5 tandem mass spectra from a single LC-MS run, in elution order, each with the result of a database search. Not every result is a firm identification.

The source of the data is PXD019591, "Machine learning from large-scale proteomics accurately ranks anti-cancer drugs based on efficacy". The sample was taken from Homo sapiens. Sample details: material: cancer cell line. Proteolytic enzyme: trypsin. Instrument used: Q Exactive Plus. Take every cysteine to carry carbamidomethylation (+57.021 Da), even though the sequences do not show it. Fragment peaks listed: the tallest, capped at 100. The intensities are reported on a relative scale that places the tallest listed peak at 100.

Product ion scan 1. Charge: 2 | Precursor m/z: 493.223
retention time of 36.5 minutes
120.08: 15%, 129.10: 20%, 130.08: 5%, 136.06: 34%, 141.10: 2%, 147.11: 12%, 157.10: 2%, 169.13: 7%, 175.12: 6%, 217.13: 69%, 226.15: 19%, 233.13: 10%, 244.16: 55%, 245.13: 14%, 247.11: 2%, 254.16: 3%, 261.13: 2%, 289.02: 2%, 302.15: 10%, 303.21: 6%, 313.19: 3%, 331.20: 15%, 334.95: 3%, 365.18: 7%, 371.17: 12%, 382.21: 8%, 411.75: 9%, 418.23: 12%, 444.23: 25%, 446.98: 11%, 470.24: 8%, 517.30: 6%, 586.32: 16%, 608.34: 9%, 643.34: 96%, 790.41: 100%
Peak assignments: 147.11: y(1) +K, 244.16: y(2) +P, 331.20: y(3) +S, 418.23: y(4) +S, 517.30: y(5) +V, 245.13: b(2) +PF, 302.15: b(3) +G, 129.10: y(1)-H2O, 130.08: y(1)-NH3, 226.15: y(2)-H2O, 313.19: y(3)-H2O, 586.32: y(6)-H3PO4, 643.34: y(7)-H3PO4, 790.41: y(8)-H3PO4, 371.17: b(4)-H3PO4, 470.24: b(5)-H3PO4, 217.13: a(2), 444.23: precursor-H3PO4^2, 120.08: imm(F)
Call: PFGS(ph)VSSPK
Est. probability: 99%
Monoisotopic mass: 984.4318 Da
From protein: PDZ and LIM domain protein 5 (PDLIM5, Q96HC4)
Observed mass: 984.431 Da
Stretches of unproven order: P1-F2

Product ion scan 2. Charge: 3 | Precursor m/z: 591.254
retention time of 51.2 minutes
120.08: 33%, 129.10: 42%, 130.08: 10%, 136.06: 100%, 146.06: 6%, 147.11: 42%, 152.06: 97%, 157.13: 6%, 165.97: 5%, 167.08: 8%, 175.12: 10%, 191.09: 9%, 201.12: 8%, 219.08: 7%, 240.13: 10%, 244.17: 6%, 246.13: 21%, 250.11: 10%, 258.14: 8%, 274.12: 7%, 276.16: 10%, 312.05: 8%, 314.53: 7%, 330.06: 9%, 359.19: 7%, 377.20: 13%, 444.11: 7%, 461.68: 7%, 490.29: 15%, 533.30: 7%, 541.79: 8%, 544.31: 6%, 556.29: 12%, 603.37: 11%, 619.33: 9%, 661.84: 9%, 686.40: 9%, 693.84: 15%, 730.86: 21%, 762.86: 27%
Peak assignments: 147.11: y(1) +K, 276.16: y(2) +E, 377.20: y(3) +T, 490.29: y(4) +L, 603.37: y(5) +I, 693.84: y(11)^2, 219.08: b(2) +MS, 129.10: y(1)-H2O, 130.08: y(1)-NH3, 258.14: y(2)-H2O, 359.19: y(3)-H2O, 556.29: y(9)-H2O^2, 661.84: y(11)-CH4SO^2, 191.09: a(2)
Call: MSS(ph)PCHIEM(ox)ILTEK
Est. probability: 95%
Monoisotopic mass: 1770.7392 Da
From protein: Large ribosomal subunit protein uL22 (RPL17, P18621)
Observed mass: 1770.740 Da
Stretches of unproven order: M1-S2, P4-M9

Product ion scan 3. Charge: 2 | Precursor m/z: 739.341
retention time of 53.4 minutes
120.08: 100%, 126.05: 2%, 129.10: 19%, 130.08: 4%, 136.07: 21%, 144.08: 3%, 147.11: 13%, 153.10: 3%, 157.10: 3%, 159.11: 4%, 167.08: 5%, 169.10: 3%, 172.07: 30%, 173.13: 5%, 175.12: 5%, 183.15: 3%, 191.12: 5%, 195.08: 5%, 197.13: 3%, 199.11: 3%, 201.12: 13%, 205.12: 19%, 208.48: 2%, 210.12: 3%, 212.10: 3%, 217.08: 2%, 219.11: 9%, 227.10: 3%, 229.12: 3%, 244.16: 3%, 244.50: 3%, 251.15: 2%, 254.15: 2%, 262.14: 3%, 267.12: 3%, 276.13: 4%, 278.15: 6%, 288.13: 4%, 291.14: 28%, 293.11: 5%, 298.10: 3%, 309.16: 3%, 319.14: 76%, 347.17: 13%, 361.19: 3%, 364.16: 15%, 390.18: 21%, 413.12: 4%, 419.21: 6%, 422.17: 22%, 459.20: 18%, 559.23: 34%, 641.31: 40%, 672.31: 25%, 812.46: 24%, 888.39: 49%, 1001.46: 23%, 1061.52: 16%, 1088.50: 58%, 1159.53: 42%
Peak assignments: 147.11: y(1) +K, 262.14: y(2) +D, 422.17: y(3) +C, 559.23: y(4) +H, 672.31: y(5) +L, 888.39: y(7) +SE, 1001.46: y(8) +L, 1088.50: y(9) +S, 1159.53: y(10) +A, 172.07: b(2) +(carb)-GA, 319.14: b(3) +F, 390.18: b(4) +A, 129.10: y(1)-H2O, 130.08: y(1)-NH3, 459.20: b(5)-H2O, 144.08: a(2), 291.14: a(3), 173.13: int(SL-CO), 191.12: int(AF-CO), 201.12: int(SL), 217.08: int(SE), 219.11: int(AF), 298.10: int(HC), 413.12: int(HCD), 120.08: imm(F)
Call: (carb)-GAFASLSELHCDK
Est. probability: 85%
Monoisotopic mass: 1476.6667 Da
From protein: Hemoglobin fetal subunit beta (P02081)
Observed mass: 1476.667 Da
Stretches of unproven order: G1-A2, S7-E8

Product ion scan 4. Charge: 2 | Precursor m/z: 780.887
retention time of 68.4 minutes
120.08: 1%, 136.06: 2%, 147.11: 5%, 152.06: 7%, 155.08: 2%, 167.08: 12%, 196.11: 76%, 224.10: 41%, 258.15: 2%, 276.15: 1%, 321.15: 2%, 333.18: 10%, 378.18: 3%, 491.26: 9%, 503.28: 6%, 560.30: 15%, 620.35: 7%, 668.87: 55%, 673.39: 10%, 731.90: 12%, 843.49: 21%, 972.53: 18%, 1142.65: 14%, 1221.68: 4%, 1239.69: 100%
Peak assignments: 147.11: y(1) +K, 276.15: y(2) +E, 333.18: y(3) +G, 503.28: y(5) +GI, 560.30: y(6) +G, 673.39: y(7) +L, 843.49: y(9) +GL, 972.53: y(10) +E, 1142.65: y(12) +GL, 1239.69: y(13) +P, 620.35: y(13)^2, 668.87: y(14)^2 +P, 258.15: y(2)-H2O, 1221.68: y(13)-H2O, 224.10: b(3)-H3PO4, 321.15: b(4)-H3PO4, 378.18: b(5)-H3PO4, 491.26: b(6)-H3PO4, 731.90: precursor-H3PO4^2, 155.08: int(PG)
Call: GS(ph)PPGLEGLLGGIGEK
Est. probability: 99%
Monoisotopic mass: 1559.7596 Da
From protein: Chromosome transmission fidelity protein 18 homolog (CHTF18, Q8WVB6)
Observed mass: 1559.759 Da
Stretches of unproven order: G1-S2, G5-L6, G8-L9, G12-I13

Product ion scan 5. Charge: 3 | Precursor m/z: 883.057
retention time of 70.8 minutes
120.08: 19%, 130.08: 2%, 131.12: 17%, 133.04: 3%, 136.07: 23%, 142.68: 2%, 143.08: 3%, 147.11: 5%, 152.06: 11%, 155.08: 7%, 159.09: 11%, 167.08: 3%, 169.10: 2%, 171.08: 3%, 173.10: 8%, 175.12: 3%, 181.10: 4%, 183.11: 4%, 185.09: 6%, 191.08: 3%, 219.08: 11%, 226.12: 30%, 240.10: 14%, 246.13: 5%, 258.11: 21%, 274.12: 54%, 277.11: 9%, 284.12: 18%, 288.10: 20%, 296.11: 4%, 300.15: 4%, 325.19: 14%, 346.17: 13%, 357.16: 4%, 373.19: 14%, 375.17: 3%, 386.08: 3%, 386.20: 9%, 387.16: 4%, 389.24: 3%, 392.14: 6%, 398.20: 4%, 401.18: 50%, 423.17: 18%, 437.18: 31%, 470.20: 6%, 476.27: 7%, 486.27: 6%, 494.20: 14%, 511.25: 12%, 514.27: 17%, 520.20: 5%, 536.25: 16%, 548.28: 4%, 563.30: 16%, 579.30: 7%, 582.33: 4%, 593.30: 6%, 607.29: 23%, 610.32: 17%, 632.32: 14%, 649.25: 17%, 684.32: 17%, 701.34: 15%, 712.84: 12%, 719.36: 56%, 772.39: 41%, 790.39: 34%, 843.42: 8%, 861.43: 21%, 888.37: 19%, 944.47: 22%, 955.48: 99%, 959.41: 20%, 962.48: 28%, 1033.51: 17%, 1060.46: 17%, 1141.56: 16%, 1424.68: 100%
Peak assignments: 147.11: y(1) +K, 389.24: y(3) +LE, 476.27: y(4) +S, 563.30: y(5) +S, 888.37: y(8) +ASS(ph), 959.41: y(9) +A, 1060.46: y(10) +T, 274.12: b(2) +LC, 437.18: b(3) +Y, 536.25: b(4) +V, 607.29: b(5) +A, 130.08: y(1)-NH3, 632.32: y(6)-H3PO4, 719.36: y(7)-H3PO4, 790.39: y(8)-H3PO4, 861.43: y(9)-H3PO4, 962.48: y(10)-H3PO4, 1033.51: y(11)-H3PO4, 246.13: a(2), 579.30: a(5), 300.15: int(ALD), 392.14: int(DFE), 423.17: int(CYV), 494.20: int(CYVA), 520.20: int(DFEQ), 120.08: imm(F), 133.04: imm(C(cam))
Call: LCYVALDFEQEM(ox)ATAASS(ph)SSLEK selected as M+1
Est. probability: 80%
Observed mass: 2646.149 Da (M+1 peak)